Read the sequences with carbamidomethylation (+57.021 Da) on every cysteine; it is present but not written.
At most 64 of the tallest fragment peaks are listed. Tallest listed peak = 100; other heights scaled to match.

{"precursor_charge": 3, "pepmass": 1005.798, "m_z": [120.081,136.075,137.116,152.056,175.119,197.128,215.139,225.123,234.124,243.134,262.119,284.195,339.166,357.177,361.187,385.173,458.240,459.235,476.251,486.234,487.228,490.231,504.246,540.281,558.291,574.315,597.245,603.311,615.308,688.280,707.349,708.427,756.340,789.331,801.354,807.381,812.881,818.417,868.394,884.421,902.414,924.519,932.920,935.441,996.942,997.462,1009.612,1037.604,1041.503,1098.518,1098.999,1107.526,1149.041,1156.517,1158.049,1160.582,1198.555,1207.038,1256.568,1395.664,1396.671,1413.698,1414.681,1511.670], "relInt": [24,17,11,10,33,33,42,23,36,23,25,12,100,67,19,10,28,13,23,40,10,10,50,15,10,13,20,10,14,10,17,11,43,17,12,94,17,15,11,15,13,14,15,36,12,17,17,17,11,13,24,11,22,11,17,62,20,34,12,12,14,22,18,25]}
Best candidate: ELNFVTDSVEQELPSS[+79.9663]PKQPICFDR (high)
Modified residues: phosphorylation on S16
Source protein: Centrosomal protein of 76 kDa (CEP76, Q8TAP6)
Position in protein: 68-92
Taxon: Homo sapiens
Order not shown by the fragments: E1-L2, S8-E12, P14-S16, P17-K18, P20-I21, C22-D24
Fragment annotation: 175.119 (y1+); 597.245 (y4+); 807.381 (y6+); 935.441 (y7+); 1160.582 (y9+); 1511.670 (y12+); 756.340 (y12++); 812.881 (y13++); 1098.999 (y18++); 1156.517 (y19++); 1207.038 (y20++); 1256.568 (y21++); 243.134 (b2+); 357.177 (b3+); 504.246 (b4+); 603.311 (b5+); 615.308 (y10-H3PO4++); 1413.698 (y12-H3PO4+); 707.349 (y12-H3PO4++); 868.394 (y14-H2O++); 932.920 (y15-NH3++); 996.942 (y16-H2O++); 1107.526 (y19-H3PO4++); 1158.049 (y20-H3PO4++); 225.123 (b2-H2O+); 339.166 (b3-H2O+); 486.234 (b4-H2O+); 215.139 (a2+); 476.251 (a4+); 234.124 (internal NF-CO); 262.119 (internal NF); 361.187 (internal NFV); 120.081 (F immonium); 1414.681 (y12-H3PO4+ M+1)

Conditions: Sample from Homo sapiens. Analysis was carried out on Orbitrap Fusion.